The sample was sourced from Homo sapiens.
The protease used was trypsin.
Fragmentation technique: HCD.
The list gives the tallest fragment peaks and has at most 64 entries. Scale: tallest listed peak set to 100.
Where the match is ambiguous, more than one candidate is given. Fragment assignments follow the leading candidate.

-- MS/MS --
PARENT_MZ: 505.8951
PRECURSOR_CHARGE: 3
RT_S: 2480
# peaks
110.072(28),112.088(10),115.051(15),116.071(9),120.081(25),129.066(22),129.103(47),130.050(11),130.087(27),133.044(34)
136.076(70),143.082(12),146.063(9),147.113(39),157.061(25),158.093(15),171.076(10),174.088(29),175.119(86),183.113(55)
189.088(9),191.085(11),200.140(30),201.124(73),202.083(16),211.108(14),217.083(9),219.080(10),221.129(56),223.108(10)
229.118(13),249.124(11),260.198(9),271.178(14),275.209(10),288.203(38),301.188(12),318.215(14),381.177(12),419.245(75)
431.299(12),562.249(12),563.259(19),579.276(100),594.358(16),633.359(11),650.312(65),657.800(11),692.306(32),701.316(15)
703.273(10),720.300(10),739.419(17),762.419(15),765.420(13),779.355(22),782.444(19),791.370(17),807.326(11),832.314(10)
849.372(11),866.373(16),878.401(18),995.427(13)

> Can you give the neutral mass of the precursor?
(m/z − 1.00728) × 3 = 1514.663 Da.

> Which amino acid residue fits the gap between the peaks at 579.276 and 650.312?
Observed difference: 71.036. Matching residue: alanine (A). Residue mass: 71.037.

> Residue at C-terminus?
Arginine, written R.

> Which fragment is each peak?
m/z 175.12: y1
m/z 288.20: y2
m/z 419.25: y3
m/z 579.28: y4
m/z 650.31: y5
m/z 779.36: y6
m/z 995.43: y8
m/z 657.80: y10^2+
m/z 701.32: y11^2+
m/z 202.08: b2
m/z 866.37: b7
m/z 158.09: y1-NH3
m/z 271.18: y2-NH3
m/z 562.25: y4-NH3
m/z 381.18: y6-H2O^2+
m/z 692.31: y11-H2O^2+
m/z 720.30: b6-NH3
m/z 174.09: a2
m/z 189.09: internal SE-CO
m/z 217.08: internal SE
m/z 112.09: R-NH3 immonium
m/z 133.04: C(cam) immonium
m/z 136.08: Y immonium

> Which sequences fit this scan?
NSYRSEEAC[Carbamidomethyl]MLR
Confidence: 0.99